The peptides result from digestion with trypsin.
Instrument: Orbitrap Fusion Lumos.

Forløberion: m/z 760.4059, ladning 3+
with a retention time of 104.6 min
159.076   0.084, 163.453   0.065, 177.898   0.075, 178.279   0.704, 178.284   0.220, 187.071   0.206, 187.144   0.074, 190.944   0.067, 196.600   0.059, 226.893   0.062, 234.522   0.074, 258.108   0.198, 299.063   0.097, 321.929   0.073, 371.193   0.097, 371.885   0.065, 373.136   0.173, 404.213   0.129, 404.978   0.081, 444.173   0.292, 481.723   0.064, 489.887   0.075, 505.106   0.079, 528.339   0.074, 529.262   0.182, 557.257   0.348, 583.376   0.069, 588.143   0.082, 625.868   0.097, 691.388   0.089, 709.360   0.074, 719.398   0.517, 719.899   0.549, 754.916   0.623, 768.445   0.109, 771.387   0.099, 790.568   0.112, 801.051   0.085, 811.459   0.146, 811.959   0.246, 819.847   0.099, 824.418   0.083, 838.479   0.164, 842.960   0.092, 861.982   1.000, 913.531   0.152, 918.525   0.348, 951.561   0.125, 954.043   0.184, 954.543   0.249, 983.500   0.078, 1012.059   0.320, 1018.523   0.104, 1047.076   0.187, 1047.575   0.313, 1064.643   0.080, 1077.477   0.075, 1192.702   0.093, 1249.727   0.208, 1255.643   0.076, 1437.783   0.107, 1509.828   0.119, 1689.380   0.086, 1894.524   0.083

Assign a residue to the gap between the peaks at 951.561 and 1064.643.
Gap 113.082: leucine or isoleucine (L/I), residue mass 113.084.

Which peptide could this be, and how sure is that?
GEADAITIAGMGGALIAHILEAGK
Est. probability: 0.99
Alternative assignments: n/a

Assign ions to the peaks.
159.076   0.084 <a2>, 163.453   0.065 <unassigned>, 177.898   0.075 <unassigned>, 178.279   0.704 <unassigned>, 178.284   0.220 <unassigned>, 187.071   0.206 <b2>, 187.144   0.074 <unassigned>, 190.944   0.067 <unassigned>, 196.600   0.059 <unassigned>, 226.893   0.062 <unassigned>, 234.522   0.074 <unassigned>, 258.108   0.198 <b3>, 299.063   0.097 <unassigned>, 321.929   0.073 <unassigned>, 371.193   0.097 <internal-ADAI>, 371.885   0.065 <unassigned>, 373.136   0.173 <b4>, 404.213   0.129 <y4>, 404.978   0.081 <unassigned>, 444.173   0.292 <b5>, 481.723   0.064 <unassigned>, 489.887   0.075 <unassigned>, 505.106   0.079 <unassigned>, 528.339   0.074 <unassigned>, 529.262   0.182 <a6>, 557.257   0.348 <b6>, 583.376   0.069 <unassigned>, 588.143   0.082 <unassigned>, 625.868   0.097 <unassigned>, 691.388   0.089 <unassigned>, 709.360   0.074 <unassigned>, 719.398   0.517 <y15^2>, 719.899   0.549 <y15^2 iso1>, 754.916   0.623 <y16^2>, 768.445   0.109 <unassigned>, 771.387   0.099 <b8>, 790.568   0.112 <unassigned>, 801.051   0.085 <unassigned>, 811.459   0.146 <y17^2>, 811.959   0.246 <y17^2 iso1>, 819.847   0.099 <unassigned>, 824.418   0.083 <b9-H2O>, 838.479   0.164 <y8>, 842.960   0.092 <unassigned>, 861.982   1.000 <y18^2>, 913.531   0.152 <unassigned>, 918.525   0.348 <y19^2>, 951.561   0.125 <y9>, 954.043   0.184 <y20^2>, 954.543   0.249 <y20^2 iso1>, 983.500   0.078 <unassigned>, 1012.059   0.320 <unassigned>, 1018.523   0.104 <unassigned>, 1047.076   0.187 <y22^2>, 1047.575   0.313 <y22^2 iso1>, 1064.643   0.080 <y10>, 1077.477   0.075 <unassigned>, 1192.702   0.093 <y12>, 1249.727   0.208 <y13>, 1255.643   0.076 <unassigned>, 1437.783   0.107 <y15>, 1509.828   0.119 <unassigned>, 1689.380   0.086 <unassigned>, 1894.524   0.083 <unassigned>

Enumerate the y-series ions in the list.
y4, y8, y9, y10, y12, y13, y15, y16, y17, y18, y19, y20 and y22.

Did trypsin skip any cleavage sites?
There are none.

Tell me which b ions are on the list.
b2, b3, b4, b5, b6 and b8.

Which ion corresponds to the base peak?
m/z 861.982: y18^2, the last 18 residues (TIAGMGGALIAHILEAGK), charge 2+.